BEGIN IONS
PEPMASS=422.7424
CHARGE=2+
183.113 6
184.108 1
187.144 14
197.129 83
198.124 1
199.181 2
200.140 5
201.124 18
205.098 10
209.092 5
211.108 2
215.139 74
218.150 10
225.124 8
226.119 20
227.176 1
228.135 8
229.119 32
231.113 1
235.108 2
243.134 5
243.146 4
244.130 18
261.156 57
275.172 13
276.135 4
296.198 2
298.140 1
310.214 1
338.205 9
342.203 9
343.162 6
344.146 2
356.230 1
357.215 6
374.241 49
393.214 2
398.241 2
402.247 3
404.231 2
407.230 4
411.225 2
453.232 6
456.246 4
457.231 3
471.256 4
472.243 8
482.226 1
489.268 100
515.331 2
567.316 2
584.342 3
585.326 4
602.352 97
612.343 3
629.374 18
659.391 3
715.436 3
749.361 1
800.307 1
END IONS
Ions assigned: [(261.156, "y(2) +NK"), (374.241, "y(3) +L"), (489.268, "y(4) +D"), (602.352, "y(5) +L"), (715.436, "y(6) +I"), (243.134, "b(2) +EI"), (243.146, "y(2)-H2O"), (244.130, "y(2)-NH3"), (356.230, "y(3)-H2O"), (357.215, "y(3)-NH3"), (471.256, "y(4)-H2O"), (472.243, "y(4)-NH3"), (585.326, "y(5)-NH3"), (225.124, "b(2)-H2O"), (338.205, "b(3)-H2O"), (453.232, "b(4)-H2O"), (215.139, "a(2)"), (199.181, "internal IL-CO"), (200.140, "internal LN-CO"), (201.124, "internal LD-CO"), (227.176, "internal IL"), (228.135, "internal LN"), (229.119, "internal LD"), (342.203, "internal ILD"), (343.162, "internal DLN"), (456.246, "internal LDLN")]
Possible sequences:
1) EILDLNK 99%
Theoretical neutral mass: 843.4702 Da | Error: +0.1 ppm | Matched intensity: 70% | Cleavages seen: 5 of 6 | Protein: Acetyl-CoA carboxylase (ACC1, Q00955) | Residues: 1244-1250 | Organism: Saccharomyces cerevisiae | Measured neutral mass: 843.470 Da

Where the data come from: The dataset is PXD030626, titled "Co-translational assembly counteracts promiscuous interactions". This one is from Saccharomyces cerevisiae. Experimental condition: material: affinity pull-down eluate. Protease for the digest: trypsin. Spectra from Orbitrap Fusion Lumos. Charge deconvolution was applied to those fragments whose charge was readable.